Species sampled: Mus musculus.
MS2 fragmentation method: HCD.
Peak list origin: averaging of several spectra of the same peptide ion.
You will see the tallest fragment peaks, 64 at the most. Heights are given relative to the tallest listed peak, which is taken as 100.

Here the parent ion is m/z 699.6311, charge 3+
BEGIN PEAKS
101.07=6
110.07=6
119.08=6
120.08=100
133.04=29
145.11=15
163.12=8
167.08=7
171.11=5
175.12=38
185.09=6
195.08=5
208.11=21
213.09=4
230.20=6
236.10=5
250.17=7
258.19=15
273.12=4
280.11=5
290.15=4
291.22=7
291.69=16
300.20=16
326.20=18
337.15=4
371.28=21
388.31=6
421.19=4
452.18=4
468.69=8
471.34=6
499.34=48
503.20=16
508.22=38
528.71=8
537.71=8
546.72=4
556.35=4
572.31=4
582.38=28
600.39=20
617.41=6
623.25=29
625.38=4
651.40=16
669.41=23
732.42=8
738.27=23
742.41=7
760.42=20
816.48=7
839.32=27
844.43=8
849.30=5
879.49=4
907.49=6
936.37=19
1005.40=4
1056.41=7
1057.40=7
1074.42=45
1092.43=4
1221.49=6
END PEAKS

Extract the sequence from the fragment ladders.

Precursor m/z 699.6311 at 3+ works out to 2095.871 Da neutral mass.

y ions read from the C-terminal end; the starting point is water plus a proton (19.018):
y1 175.12: +156.10 = R
y2 290.15: +115.03 = D
y3 421.19: +131.04 = M
y4 508.22: +87.03 = S
y5 623.25: +115.03 = D
y6 738.27: +115.02 = D
y7 839.32: +101.05 = T
y8 936.37: +97.05 = P
Gap from the last y ion to MH+: 1160.51 = a gap (residues unknown)

b ions, from the N-terminus, starting at a proton (1.007):
b1 258.19: +257.18 = L/I with the terminal +144.10
b2 371.28: +113.09 = L/I
b3 499.34: +128.06 = Q
b4 600.39: +101.05 = T
b? 760.42: +160.03 = a gap consistent with C + G
b? 907.49: +147.07 = F

Given the precursor mass, the b ion at 907.49 and the y ion at 936.37 break bonds that are 254.03 apart: a gap (residues unknown)

Together the steps give [iTRAQ4plex]-LLQT(160.03 Da)F(254.03 Da)PTDDSMDR, with each open stretch written as its mass. Read L as L or I.

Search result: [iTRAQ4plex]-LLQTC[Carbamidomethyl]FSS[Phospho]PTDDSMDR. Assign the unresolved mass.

C[Carbamidomethyl] accounts for the 160.03 gap (calc. 160.031).
SS[Phospho] accounts for the 254.03 gap (calc. 254.030).
Peptide mass: 2095.871 Da (calculated).

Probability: 98%
Fragment matches: 175.12 (y1+), 290.15 (y2+), 421.19 (y3+), 508.22 (y4+), 623.25 (y5+), 738.27 (y6+), 839.32 (y7+), 936.37 (y8+), 468.69 (y8++), 258.19 (b1+), 371.28 (b2+), 499.34 (b3+), 600.39 (b4+), 760.42 (b5+), 907.49 (b6+), 273.12 (y2-NH3+), 1005.40 (y9-H3PO4+), 503.20 (y9-H3PO4++), 1092.43 (y10-H3PO4+), 546.72 (y10-H3PO4++), 582.38 (b4-H2O+), 742.41 (b5-H2O+), 230.20 (a1+), 471.34 (a3+), 732.42 (a5+), 879.49 (a6+), 101.07 (imm. Q), 120.08 (imm. F), 133.04 (imm. C(cam)), 145.11 (cleaved tag)